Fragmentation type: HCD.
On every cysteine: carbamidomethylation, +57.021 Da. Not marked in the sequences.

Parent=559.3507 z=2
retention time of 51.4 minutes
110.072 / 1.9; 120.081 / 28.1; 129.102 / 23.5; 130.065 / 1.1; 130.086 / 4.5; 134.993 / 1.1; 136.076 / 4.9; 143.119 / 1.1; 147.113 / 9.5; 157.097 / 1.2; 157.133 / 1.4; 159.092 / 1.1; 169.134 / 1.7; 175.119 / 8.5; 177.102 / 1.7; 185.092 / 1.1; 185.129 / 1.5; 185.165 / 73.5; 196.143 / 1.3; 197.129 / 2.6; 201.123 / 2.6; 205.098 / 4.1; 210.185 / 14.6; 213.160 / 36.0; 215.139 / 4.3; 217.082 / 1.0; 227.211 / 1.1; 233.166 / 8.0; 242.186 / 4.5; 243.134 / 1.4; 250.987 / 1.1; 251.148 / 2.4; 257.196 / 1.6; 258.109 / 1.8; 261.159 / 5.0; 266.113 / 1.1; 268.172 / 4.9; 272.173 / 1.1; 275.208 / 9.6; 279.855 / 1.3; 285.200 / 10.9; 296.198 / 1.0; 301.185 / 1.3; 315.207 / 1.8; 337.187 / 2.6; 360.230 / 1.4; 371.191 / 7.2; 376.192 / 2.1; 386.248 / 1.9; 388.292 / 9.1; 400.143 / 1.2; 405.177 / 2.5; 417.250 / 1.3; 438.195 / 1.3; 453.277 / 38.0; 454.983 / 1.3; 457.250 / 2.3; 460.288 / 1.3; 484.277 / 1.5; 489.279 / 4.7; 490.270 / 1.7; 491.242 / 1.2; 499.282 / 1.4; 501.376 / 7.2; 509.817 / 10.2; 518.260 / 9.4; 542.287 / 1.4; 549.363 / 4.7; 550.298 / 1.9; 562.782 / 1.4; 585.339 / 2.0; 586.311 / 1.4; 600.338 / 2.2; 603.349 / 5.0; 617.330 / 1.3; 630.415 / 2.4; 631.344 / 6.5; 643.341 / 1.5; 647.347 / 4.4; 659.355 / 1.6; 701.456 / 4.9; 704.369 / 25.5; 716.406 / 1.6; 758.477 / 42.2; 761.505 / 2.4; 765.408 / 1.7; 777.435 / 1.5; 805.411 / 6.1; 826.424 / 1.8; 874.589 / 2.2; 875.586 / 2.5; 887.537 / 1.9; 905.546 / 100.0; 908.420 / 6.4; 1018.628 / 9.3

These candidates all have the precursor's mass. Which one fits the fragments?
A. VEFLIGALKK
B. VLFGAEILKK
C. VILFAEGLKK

It is B, VLFGAEILKK. Tally of matched b and y ions: 7 for A, 15 for B and 8 for C.

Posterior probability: 0.99
What each peak is: 905.546 [y8]; 185.165 [a2]; 758.477 [y7]; 453.277 [y8^2+]; 213.160 [b2]; 120.081 [immonium F]; 129.102 [y1-18]; 509.817 [y9^2+]; 275.208 [y2]; 147.113 [y1]; 1018.628 [y9]; 388.292 [y3]; 233.166 [internal LF-28]; 371.191 [internal GAEI]; 501.376 [y4]; 261.159 [internal LF]; 701.456 [y6]; 130.086 [y1-17]; 242.186 [internal LK]; 215.139 [internal EI-28]; 205.098 [internal FG]; 405.177 [internal FGAE]; 630.415 [y5]; 887.537 [y8-18]; 258.109 [internal GAE]; 177.102 [internal FG-28]; 257.196 [y2-18]; 360.230 [b3]; 243.134 [internal EI]; 617.330 [b6]; 417.250 [b4]